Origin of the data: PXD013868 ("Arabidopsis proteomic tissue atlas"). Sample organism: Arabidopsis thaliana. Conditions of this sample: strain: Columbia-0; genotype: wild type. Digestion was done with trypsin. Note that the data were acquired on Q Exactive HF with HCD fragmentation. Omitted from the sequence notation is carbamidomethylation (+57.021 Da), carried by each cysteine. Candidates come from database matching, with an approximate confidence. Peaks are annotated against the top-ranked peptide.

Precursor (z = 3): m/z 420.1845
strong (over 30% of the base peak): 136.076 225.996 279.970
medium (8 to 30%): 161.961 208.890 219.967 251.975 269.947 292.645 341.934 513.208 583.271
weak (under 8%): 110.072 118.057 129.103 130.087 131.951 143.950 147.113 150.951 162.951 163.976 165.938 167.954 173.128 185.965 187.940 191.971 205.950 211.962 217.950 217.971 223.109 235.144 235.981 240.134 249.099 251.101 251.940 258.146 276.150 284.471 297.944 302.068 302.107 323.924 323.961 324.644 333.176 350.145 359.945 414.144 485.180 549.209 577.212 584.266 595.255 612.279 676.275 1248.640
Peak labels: y1 at 147.113, y2 at 276.150, y3 at 333.176, y5 at 583.271, b3 at 414.144, b4 at 577.212, b5 at 676.275, y1-H2O at 129.103, y1-NH3 at 130.087, y2-H2O at 258.146, b3-CH4SO at 350.145, b4-CH4SO at 513.208, b5-CH4SO at 612.279, a4 at 549.209, H immonium at 110.072, Y immonium at 136.076
Call: M(+15.99)EHYVYSGEK - 0.99
Chemical formula: C55H79N13O19S
Monoisotopic mass: 1257.5336 Da
Precursor error: -1.5 ppm
Share of listed intensity explained: 29%
Backbone bonds with an ion: 6 of 9
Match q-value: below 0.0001
Measured neutral mass: 1257.532 Da